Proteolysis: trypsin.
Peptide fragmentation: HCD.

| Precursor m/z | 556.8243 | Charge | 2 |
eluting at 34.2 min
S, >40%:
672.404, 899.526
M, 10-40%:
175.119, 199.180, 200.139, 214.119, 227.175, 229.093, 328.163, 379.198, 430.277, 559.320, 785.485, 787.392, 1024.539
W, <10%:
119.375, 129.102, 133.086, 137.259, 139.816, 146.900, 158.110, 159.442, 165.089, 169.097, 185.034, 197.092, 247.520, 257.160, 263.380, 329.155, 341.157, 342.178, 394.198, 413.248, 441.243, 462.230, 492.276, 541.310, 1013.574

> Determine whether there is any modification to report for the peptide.
Nope.

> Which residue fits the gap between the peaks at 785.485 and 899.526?
The step is 114.041; asparagine (N) has residue mass 114.043 and matches it.

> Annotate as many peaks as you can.
175.119 (y1); 197.092 (b2-NH3); 199.180 (II-CO internal); 214.119 (b2); 227.175 (II internal); 229.093 (NN internal); 257.160 (y2-NH3); 328.163 (b3); 342.178 (NNI internal); 413.248 (y4-NH3); 430.277 (y4); 441.243 (b4); 541.310 (y5-H2O); 559.320 (y5); 672.404 (y6); 785.485 (y7); 899.526 (y8); 1013.574 (y9)

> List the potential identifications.
VNNIIEGVVR
Posterior probability: 99%

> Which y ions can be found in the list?
y1, y4, y5, y6, y7, y8 and y9.

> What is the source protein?
histidine kinase (CD630_17830, Q186Z1), residues 149 to 158.

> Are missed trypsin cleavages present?
None.

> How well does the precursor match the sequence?
The m/z calculates to 556.8248, so the error is -0.8 ppm.